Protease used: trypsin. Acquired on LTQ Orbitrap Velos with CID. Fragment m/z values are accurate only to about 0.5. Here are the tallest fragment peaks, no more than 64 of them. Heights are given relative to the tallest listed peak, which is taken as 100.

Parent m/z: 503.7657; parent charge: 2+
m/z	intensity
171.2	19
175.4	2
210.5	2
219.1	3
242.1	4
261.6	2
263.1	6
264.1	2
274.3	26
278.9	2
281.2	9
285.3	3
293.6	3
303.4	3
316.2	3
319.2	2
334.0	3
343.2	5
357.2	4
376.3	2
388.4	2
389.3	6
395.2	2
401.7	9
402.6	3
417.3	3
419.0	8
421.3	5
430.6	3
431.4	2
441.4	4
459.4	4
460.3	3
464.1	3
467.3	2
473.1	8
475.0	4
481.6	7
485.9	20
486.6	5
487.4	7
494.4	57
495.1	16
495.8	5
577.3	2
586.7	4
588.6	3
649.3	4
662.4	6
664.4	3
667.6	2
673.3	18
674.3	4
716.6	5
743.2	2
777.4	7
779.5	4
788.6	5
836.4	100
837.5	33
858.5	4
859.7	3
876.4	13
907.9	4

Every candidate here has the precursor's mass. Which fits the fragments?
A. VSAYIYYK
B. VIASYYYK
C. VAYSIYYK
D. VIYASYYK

C (VAYSIYYK). Per candidate, the matched b and y ions number 5 for A, 2 for B, 10 for C and 4 for D.

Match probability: 0.99
Labelled peaks:
  171.2 b2
  316.2 b3-H2O
  334.0 b3
  421.3 b4
  473.1 y3
  494.4 precursor-H2O++
  673.3 y5
  674.3 y5 isotope
  836.4 y6
  837.5 y6 isotope